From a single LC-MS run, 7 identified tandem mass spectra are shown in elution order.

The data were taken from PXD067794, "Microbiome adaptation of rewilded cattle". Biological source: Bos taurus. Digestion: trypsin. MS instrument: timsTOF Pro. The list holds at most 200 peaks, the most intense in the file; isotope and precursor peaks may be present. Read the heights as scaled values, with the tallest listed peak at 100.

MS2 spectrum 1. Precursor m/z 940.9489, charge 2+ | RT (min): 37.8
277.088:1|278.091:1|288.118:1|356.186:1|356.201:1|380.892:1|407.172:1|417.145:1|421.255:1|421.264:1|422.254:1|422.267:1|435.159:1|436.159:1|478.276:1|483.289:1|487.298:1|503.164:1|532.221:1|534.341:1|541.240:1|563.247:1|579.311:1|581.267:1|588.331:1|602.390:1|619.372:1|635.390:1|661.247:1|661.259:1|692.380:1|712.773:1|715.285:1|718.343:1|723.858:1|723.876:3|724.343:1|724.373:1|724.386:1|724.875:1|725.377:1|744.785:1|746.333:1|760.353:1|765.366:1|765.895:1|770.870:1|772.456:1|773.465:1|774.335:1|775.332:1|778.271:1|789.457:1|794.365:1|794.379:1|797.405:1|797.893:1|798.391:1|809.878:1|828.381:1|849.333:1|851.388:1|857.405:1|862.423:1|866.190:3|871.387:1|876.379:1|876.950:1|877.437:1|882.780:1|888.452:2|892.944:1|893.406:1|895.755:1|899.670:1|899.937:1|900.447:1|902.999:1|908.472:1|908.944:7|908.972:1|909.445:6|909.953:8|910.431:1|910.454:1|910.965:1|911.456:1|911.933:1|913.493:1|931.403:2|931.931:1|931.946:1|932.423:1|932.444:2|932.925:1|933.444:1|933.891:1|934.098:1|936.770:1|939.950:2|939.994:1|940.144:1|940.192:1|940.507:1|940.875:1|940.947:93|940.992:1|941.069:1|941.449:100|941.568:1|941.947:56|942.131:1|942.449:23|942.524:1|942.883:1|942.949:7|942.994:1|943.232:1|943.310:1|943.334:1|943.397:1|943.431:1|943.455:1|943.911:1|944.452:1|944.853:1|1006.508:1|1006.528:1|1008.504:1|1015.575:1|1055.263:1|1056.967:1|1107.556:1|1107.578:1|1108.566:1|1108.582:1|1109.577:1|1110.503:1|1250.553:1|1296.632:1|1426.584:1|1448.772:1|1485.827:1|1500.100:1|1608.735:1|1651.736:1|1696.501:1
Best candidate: ASEM[+15.9949]PELTSM[+15.9949]HTLFVR [confident]
Elemental formula: C80H129N21O27S2
Calculated monoisotopic mass: 1879.8808 Da
Mass error: +1.3 ppm
Species: Bos taurus
Observed mass: 1879.883 Da
Ion assignments: {"288.118": "b3", "417.145": "b4-H2O", "421.255": "y3", "435.159": "b4", "534.341": "y4", "635.390": "y5", "661.247": "b6", "723.876": "y12²⁺", "724.373": "y12²⁺+i", "724.875": "y12²⁺+2i", "725.377": "y12²⁺+3i", "772.456": "y6", "773.465": "y6+i", "774.335": "b7", "797.405": "y13²⁺", "908.944": "parent-CH4SO²⁺", "909.445": "parent-CH4SO²⁺+i", "909.953": "parent-CH4SO²⁺+2i", "910.454": "parent-CH4SO²⁺+3i", "931.946": "parent-H2O²⁺", "932.444": "parent-NH3²⁺", "940.947": "parent²⁺", "941.449": "parent²⁺+i", "941.947": "parent²⁺+2i", "942.449": "parent²⁺+3i", "1006.508": "y8", "1107.556": "y9", "1108.566": "y9+i", "1109.577": "y9+2i"}

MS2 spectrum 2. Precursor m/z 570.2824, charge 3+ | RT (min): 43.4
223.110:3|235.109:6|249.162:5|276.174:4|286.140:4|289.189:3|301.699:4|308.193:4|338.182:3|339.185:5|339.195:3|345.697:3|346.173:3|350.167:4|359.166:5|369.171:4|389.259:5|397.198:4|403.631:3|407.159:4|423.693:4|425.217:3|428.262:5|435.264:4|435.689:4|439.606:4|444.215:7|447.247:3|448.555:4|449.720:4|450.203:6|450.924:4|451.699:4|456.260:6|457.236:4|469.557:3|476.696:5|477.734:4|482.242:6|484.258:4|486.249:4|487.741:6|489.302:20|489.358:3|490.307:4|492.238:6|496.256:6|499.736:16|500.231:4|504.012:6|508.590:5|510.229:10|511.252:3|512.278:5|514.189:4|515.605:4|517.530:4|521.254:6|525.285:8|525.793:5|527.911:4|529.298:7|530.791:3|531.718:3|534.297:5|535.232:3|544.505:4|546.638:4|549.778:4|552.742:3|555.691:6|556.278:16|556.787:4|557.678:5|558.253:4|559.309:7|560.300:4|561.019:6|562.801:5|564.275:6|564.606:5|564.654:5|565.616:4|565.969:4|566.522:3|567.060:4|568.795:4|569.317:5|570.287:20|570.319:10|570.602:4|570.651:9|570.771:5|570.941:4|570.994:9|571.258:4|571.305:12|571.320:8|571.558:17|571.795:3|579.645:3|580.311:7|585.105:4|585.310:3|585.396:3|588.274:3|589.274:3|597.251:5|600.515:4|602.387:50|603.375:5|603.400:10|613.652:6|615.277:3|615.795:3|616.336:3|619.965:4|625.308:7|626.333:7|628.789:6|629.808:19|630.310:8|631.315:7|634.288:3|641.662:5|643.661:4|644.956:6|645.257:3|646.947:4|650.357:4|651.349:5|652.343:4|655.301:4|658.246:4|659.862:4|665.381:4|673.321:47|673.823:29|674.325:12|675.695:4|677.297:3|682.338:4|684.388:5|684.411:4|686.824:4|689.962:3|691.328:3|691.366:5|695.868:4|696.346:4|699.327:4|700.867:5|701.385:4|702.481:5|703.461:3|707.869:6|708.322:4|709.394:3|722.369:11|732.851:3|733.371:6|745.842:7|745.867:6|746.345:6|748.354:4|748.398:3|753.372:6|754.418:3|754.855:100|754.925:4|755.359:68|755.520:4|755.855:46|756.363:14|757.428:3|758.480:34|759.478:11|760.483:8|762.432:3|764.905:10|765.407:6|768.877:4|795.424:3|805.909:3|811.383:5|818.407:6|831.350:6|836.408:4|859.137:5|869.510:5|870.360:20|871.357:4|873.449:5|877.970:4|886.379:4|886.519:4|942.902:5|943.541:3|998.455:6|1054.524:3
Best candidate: SLYSFIKGDTSGDYR [fairly confident]
Elemental formula: C76H113N19O26
Calculated monoisotopic mass: 1707.8104 Da
Mass error: +8.7 ppm
Species: Bos taurus
Observed mass: 1707.825 Da
Ion assignments: {"338.182": "y2", "346.173": "b3-H2O", "435.689": "y8²⁺", "499.736": "y9²⁺", "510.229": "y4", "511.252": "int. LYSF", "556.278": "y10²⁺", "556.787": "b10²⁺", "564.275": "parent-H2O³⁺", "564.606": "parent-H2O³⁺+i", "597.251": "y5", "629.808": "y11²⁺", "630.310": "y11²⁺+i", "673.321": "y12²⁺", "673.823": "y12²⁺+i", "674.325": "y12²⁺+2i", "745.842": "y13-H2O²⁺", "746.345": "y13-H2O²⁺+i", "754.855": "y13²⁺", "755.359": "y13²⁺+i", "755.855": "y13²⁺+2i", "756.363": "y13²⁺+3i", "811.383": "y14²⁺", "870.360": "y8", "871.357": "y8+i", "998.455": "y9"}

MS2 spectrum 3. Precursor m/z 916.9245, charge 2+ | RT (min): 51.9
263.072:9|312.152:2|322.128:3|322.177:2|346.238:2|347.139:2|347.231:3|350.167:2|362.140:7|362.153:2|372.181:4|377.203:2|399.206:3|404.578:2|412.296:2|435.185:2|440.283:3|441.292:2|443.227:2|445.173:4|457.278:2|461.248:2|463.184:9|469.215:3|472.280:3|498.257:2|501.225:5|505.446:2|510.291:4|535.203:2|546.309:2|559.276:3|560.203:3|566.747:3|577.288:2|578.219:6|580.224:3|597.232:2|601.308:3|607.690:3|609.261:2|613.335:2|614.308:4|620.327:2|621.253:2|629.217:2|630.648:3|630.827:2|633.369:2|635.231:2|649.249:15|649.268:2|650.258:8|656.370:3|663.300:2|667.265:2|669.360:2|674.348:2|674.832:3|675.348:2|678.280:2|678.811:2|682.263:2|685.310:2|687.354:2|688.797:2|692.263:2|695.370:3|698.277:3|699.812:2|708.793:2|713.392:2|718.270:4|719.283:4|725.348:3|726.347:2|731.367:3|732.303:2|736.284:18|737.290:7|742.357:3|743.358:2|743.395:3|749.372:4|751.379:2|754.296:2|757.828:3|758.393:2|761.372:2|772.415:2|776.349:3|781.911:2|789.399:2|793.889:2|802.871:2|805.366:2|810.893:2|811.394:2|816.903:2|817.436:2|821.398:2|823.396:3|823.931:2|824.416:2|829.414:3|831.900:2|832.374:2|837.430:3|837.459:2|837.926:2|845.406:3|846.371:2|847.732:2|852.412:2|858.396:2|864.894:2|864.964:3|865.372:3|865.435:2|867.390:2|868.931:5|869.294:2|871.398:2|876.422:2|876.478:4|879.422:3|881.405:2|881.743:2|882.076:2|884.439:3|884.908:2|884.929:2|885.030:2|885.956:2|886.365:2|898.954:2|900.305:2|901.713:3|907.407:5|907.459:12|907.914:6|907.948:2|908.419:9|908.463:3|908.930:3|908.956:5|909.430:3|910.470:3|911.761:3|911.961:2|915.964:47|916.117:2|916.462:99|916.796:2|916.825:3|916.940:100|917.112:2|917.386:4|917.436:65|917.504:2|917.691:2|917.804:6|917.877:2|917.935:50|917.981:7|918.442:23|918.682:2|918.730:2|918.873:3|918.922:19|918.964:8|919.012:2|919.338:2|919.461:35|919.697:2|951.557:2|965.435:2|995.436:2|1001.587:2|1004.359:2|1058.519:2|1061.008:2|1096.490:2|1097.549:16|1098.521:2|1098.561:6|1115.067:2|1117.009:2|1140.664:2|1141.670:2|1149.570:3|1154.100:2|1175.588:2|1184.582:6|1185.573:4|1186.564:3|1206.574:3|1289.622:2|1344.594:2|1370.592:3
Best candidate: DM[+15.9949]VTDASPYLFEATEK [fairly confident]
Elemental formula: C80H121N17O30S
Calculated monoisotopic mass: 1831.8186 Da
Mass error: +8.6 ppm
Species: Bos taurus
Observed mass: 1831.834 Da
Ion assignments: {"263.072": "b2", "362.140": "b3", "377.203": "y3", "445.173": "b4-H2O", "463.184": "b4", "559.276": "y5-H2O", "560.203": "b5-H2O", "577.288": "y5", "578.219": "b5", "621.253": "a6", "649.249": "b6", "650.258": "b6+i", "718.270": "b7-H2O", "736.284": "b7", "737.290": "b7+i", "837.430": "y7", "907.914": "parent-H2O²⁺", "908.419": "parent-NH3²⁺", "1097.549": "y9", "1098.561": "y9+i", "1184.582": "y10"}

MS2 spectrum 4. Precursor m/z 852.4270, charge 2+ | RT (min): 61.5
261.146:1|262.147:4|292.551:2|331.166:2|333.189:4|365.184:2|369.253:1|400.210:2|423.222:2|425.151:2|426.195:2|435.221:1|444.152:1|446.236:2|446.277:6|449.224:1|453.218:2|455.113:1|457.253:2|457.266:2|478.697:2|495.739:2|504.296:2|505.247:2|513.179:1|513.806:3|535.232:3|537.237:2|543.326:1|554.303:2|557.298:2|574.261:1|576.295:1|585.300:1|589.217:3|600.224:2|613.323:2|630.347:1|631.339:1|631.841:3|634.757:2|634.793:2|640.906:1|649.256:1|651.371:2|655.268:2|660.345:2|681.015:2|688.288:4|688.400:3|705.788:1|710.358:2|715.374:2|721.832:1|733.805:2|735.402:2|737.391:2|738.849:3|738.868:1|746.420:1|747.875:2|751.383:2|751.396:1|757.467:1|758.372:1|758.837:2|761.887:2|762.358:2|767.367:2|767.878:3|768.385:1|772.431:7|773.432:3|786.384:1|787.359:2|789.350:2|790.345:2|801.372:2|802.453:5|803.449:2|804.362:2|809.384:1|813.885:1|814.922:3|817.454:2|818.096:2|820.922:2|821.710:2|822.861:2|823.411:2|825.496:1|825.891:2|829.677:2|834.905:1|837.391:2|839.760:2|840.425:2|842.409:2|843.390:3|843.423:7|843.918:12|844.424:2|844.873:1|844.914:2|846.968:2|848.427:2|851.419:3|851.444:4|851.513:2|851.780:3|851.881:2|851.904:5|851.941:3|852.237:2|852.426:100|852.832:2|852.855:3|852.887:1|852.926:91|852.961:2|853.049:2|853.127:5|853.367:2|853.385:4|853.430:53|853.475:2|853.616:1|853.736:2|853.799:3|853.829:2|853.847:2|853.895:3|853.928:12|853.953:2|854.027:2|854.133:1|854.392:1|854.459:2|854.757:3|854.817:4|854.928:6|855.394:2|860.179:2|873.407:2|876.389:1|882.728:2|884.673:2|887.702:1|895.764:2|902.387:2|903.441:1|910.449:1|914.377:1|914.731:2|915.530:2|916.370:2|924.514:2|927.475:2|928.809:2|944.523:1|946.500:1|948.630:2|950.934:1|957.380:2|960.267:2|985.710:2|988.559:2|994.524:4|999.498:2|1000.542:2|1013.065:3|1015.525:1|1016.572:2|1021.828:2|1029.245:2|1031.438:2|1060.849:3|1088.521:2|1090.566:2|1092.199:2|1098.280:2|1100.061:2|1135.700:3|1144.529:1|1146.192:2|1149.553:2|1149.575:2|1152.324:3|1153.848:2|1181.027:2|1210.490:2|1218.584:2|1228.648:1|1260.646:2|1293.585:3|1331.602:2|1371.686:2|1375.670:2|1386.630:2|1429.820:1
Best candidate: GLGTDEDTLNEILASR [confident]
Elemental formula: C70H118N20O29
Calculated monoisotopic mass: 1702.8374 Da
Mass error: +1.2 ppm
Observed mass: 1702.839 Da
Ion assignments: {"262.147": "y2", "333.189": "y3", "426.195": "b5-H2O", "446.277": "y4", "557.298": "y10-H2O²⁺", "688.288": "b7", "688.400": "y6", "738.849": "y13²⁺", "758.372": "y14-H2O²⁺", "767.367": "y14²⁺", "802.453": "y7", "814.922": "y15-H2O²⁺", "843.423": "parent-H2O²⁺", "843.918": "parent-NH3²⁺", "844.424": "parent-NH3²⁺+i", "852.426": "parent²⁺", "915.530": "y8", "1016.572": "y9", "1260.646": "y11", "1371.686": "b13", "1375.670": "y12"}

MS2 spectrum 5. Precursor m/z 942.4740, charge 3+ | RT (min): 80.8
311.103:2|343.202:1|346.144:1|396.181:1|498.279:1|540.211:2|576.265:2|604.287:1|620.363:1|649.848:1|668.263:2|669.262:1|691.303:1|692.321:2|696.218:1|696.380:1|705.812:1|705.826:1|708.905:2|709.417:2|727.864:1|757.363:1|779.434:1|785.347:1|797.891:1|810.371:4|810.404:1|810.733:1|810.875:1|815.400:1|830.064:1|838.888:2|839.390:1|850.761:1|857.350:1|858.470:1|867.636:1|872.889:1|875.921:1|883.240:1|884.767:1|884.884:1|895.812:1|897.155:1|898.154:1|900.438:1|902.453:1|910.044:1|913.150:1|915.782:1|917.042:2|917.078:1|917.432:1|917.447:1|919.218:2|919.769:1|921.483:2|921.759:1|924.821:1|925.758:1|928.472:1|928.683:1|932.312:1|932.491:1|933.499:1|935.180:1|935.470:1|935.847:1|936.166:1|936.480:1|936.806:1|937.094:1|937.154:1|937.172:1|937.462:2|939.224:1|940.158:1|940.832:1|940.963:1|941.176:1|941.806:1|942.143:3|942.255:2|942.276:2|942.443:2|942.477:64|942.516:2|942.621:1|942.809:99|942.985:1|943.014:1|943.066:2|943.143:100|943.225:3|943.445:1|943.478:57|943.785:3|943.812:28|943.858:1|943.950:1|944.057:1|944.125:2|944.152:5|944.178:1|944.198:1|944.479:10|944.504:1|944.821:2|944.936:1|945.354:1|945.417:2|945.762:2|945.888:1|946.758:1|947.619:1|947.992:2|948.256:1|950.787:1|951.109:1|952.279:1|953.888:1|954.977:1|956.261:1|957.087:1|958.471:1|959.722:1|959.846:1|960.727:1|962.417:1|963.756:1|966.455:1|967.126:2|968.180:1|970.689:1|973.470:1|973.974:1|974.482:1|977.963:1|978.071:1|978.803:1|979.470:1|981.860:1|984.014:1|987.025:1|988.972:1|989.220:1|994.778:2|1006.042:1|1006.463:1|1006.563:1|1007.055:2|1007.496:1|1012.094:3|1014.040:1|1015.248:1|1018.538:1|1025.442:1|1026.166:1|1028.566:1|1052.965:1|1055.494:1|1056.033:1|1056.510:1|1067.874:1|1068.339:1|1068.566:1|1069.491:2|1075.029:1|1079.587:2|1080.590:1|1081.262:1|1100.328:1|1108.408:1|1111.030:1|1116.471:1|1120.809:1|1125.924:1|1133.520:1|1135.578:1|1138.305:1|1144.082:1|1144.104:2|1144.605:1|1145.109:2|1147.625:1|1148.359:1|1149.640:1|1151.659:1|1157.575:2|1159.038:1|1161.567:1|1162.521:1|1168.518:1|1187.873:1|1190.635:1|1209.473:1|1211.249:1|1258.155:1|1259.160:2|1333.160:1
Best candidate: YM[+15.9949]DIEFDFKGFPLGGVITNYLLEK [fairly confident]
Elemental formula: C134H197N27O38S
Calculated monoisotopic mass: 2824.4034 Da
Mass error: -1.1 ppm
Species: Bos taurus
Observed mass: 2824.400 Da
Ion assignments: {"311.103": "b2", "668.263": "b5", "669.262": "b5+i", "708.905": "y13²⁺", "779.434": "y6", "810.371": "b13²⁺", "810.875": "b13²⁺+i", "838.888": "b14²⁺", "839.390": "b14²⁺+i", "942.477": "parent³⁺", "942.809": "parent³⁺+i", "973.470": "b17²⁺", "973.974": "b17²⁺+i", "974.482": "b17²⁺+2i", "1006.042": "y18²⁺", "1079.587": "y19²⁺", "1135.578": "y20-NH3²⁺", "1144.104": "y20²⁺", "1144.605": "y20²⁺+i", "1145.109": "y20²⁺+2i", "1149.640": "y10", "1258.155": "y22²⁺"}

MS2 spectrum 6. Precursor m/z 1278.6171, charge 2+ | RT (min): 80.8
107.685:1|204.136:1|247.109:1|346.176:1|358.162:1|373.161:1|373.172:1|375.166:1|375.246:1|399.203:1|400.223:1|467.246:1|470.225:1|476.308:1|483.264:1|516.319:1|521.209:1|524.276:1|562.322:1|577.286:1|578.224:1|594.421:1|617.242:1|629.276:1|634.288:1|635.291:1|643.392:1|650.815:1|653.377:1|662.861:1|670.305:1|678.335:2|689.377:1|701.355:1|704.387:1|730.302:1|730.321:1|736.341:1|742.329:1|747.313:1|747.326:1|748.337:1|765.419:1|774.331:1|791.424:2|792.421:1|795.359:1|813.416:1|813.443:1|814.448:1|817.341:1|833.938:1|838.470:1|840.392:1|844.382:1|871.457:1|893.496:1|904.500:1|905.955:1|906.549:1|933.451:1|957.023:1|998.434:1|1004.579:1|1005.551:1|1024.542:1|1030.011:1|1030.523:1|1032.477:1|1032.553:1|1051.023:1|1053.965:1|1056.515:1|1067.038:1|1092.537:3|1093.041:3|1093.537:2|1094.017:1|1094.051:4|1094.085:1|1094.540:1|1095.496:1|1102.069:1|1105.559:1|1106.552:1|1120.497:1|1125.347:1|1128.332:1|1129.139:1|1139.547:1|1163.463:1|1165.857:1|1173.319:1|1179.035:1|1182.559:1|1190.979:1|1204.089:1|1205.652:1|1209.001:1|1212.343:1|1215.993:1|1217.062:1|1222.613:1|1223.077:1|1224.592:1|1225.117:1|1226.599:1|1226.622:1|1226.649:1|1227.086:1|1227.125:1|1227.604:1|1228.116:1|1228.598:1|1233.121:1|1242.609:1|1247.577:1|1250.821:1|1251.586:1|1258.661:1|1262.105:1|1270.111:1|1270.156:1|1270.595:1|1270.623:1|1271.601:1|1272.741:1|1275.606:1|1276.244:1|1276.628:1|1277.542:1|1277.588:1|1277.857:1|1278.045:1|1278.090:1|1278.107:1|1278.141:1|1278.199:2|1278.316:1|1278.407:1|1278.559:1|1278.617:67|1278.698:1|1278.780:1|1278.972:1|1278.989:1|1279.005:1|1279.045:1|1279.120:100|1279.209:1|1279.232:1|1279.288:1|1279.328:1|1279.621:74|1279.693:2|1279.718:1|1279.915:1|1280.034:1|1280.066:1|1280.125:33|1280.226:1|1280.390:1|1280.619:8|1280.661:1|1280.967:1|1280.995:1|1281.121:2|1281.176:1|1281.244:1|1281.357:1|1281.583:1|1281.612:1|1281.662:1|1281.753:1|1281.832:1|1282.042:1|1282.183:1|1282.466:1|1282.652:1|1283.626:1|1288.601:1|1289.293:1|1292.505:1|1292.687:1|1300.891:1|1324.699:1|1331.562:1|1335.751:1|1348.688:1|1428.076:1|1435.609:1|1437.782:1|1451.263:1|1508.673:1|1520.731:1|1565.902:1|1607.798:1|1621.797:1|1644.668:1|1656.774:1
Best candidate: GSDIPYNPFFYSYTLLTDSSIR [fairly confident]
Elemental formula: C119H170N26O37
Calculated monoisotopic mass: 2555.2220 Da
Mass error: -0.9 ppm
Species: Bos taurus
Observed mass: 2555.220 Da
Ion assignments: {"373.172": "b4", "470.225": "b5", "577.286": "y5", "678.335": "y6", "701.355": "y12-NH3²⁺", "730.302": "b7-NH3", "747.326": "b7", "791.424": "y7", "792.421": "y7+i", "844.382": "b8", "904.500": "y8", "1005.551": "y9", "1092.537": "y18²⁺", "1093.041": "y18²⁺+i", "1093.537": "y18²⁺+2i", "1120.497": "b10-H2O", "1270.111": "parent-NH3²⁺", "1270.623": "parent-NH3²⁺+i", "1278.617": "parent²⁺"}

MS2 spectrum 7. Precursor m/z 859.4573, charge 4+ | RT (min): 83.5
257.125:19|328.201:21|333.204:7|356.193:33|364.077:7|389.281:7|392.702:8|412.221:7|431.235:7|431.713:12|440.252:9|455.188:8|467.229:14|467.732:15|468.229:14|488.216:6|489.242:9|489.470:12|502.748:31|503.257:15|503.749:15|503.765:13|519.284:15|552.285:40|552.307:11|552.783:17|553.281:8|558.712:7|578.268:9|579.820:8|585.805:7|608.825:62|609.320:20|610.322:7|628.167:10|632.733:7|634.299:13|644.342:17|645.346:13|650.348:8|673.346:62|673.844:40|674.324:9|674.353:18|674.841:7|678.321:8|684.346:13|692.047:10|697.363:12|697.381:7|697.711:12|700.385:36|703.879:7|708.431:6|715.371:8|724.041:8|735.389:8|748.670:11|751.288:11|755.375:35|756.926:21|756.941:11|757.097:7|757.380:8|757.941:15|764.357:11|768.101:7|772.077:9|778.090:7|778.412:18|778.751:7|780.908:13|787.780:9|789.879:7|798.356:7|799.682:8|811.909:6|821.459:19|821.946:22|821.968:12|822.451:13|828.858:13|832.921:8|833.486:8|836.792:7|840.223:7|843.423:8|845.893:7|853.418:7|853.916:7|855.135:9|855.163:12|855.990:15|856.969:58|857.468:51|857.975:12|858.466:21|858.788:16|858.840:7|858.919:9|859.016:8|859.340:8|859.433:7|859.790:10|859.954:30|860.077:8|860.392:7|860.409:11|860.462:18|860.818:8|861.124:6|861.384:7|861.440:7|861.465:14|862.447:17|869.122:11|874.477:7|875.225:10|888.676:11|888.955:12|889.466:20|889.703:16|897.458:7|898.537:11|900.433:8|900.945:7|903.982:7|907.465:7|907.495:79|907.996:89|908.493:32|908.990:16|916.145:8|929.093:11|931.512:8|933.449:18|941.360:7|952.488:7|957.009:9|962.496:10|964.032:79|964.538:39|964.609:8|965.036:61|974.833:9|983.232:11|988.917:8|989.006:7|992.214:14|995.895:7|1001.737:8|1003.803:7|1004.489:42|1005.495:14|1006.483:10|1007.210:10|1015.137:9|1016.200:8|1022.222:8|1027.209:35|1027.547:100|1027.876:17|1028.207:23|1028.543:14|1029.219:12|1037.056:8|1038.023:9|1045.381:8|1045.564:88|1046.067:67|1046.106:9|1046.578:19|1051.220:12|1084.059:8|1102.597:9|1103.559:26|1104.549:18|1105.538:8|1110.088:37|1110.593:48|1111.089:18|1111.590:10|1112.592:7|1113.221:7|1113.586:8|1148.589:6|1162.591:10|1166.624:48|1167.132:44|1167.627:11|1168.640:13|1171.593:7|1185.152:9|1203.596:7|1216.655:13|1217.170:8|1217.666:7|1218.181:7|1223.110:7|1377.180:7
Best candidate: VGAGAPVYM[+15.9949]AAVLEYLTAEILELAGNAARDNKK [fairly confident]
Elemental formula: C152H248N40O48S
Calculated monoisotopic mass: 3433.7915 Da
Mass error: +2.5 ppm
Observed mass: 3433.800 Da
Ion assignments: {"257.125": "int. NAA", "328.201": "a5", "356.193": "b5", "519.284": "int. LEYL", "552.307": "b7", "578.268": "int. PVYM[+15.9949]A", "697.363": "b8-H2O", "697.381": "y19³⁺", "697.711": "y19³⁺+i", "700.385": "y13²⁺", "715.371": "b8", "756.926": "y14²⁺", "778.090": "y21³⁺", "821.459": "y15²⁺", "856.969": "y16²⁺", "857.468": "y16²⁺+i", "857.975": "y16²⁺+2i", "907.495": "y17²⁺", "907.996": "y17²⁺+i", "908.493": "y17²⁺+2i", "908.990": "y17²⁺+3i", "933.449": "b10", "964.032": "y18²⁺", "964.538": "y18²⁺+i", "965.036": "y18²⁺+2i", "1004.489": "b11", "1005.495": "b11+i", "1027.209": "y28³⁺", "1027.547": "y28³⁺+i", "1027.876": "y28³⁺+2i", "1028.207": "y28³⁺+3i", "1037.056": "y19-NH3²⁺", "1045.564": "y19²⁺", "1046.067": "y19²⁺+i", "1046.578": "y19²⁺+2i", "1103.559": "b12", "1110.088": "y20²⁺", "1110.593": "y20²⁺+i", "1111.089": "y20²⁺+2i", "1111.590": "y20²⁺+3i", "1166.624": "y21²⁺", "1167.132": "y21²⁺+i", "1167.627": "y21²⁺+2i", "1216.655": "b13", "1217.666": "b13+i"}